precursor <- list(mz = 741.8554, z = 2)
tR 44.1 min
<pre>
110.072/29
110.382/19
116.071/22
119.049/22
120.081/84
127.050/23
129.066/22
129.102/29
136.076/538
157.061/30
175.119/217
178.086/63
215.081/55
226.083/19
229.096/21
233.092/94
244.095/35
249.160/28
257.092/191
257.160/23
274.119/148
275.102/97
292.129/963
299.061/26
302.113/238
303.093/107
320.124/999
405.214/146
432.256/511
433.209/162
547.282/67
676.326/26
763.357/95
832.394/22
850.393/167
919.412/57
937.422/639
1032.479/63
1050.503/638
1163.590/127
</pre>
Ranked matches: {"(+42.01)-NYLLSSSEDGTVR": 0.85}
PTMs: acetylation on the N-terminus | Chemical formula: C62H99N17O25 | Calculated mass: 1481.6998 Da | Explained intensity: 83% | Cleavages seen: 10 of 12 | Organism: Homo sapiens | Measured neutral mass: 1481.696 Da | Order not fixed by the main ion series: G10-V12
Annotation:
* 129.07 = a1
* 136.08 = imm(Y)
* 157.06 = b1
* 175.12 = y1
* 257.16 = y2-NH3
* 292.13 = a2
* 302.11 = b2-H2O
* 320.12 = b2
* 405.21 = a3
* 432.26 = y4
* 433.21 = b3
* 547.28 = y5
* 676.33 = y6
* 763.36 = y7
* 850.39 = y8
* 919.41 = b8-NH3
* 937.42 = y9
* 1050.50 = y10
* 1163.59 = y11

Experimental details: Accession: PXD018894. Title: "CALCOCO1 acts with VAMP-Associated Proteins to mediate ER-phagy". Sampled organism(s): Homo sapiens. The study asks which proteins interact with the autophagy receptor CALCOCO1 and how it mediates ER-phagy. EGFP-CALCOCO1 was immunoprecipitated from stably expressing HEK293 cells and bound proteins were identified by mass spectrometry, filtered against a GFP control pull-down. Recorded for this sample: strain: Flp-In T-REx HEK293; material: cell lysate; genotype: stable expression of EGFP-CALCOCO1; treatment: bait: EGFP-CALCOCO1; extract: GFP immunoprecipitate. The protein sample was treated with trypsin for digestion. Instrument = Q Exactive; fragmentation = HCD.